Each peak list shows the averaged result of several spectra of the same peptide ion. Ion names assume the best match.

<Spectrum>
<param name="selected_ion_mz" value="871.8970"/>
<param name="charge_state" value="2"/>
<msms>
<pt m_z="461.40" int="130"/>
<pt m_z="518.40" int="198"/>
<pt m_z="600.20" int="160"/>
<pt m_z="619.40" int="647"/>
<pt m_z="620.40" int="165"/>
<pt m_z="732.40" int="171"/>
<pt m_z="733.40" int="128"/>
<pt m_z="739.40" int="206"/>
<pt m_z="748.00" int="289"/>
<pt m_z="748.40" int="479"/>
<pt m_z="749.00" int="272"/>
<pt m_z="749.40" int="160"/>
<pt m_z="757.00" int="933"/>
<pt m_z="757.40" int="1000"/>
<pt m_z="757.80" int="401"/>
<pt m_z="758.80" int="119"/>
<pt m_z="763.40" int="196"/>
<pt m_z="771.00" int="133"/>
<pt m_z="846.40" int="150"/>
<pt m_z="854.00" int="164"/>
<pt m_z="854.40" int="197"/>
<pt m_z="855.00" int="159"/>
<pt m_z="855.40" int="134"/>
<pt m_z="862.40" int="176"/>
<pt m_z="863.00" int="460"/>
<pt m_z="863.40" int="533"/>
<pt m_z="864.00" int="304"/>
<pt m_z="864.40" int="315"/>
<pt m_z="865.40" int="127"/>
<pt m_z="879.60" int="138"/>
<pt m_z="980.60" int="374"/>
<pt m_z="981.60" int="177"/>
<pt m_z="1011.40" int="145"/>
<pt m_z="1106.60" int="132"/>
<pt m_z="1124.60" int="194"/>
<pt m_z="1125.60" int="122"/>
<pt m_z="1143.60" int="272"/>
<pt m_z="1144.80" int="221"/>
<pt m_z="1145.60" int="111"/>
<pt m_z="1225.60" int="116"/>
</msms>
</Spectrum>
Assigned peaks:
- 461.40: y5
- 518.40: y6
- 619.40: y7
- 732.40: y8
- 879.60: y9
- 980.60: y10
- 1143.60: y11
- 757.00: y15^2
- 600.20: b6
- 763.40: b7
- 1011.40: b9
- 1124.60: b10
- 1225.60: b11
- 846.40: b8-H2O
- 1106.60: b10-H2O
- 863.00: p-H2O^2
- 620.40: y7 isotope
- 981.60: y10 isotope
Ranked matches: {"DDPNGTYTFITGGAGEK": "99%"}
Formula: C75H111N19O29 | Calculated mass: 1741.7795 Da | Explained intensity: 45% | Order not fixed by the main ion series: P3-T6, G13-K17

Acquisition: The material is from Danio rerio. The experiment used CID for fragmentation. The fragment scans are low resolution (about ±0.5 m/z).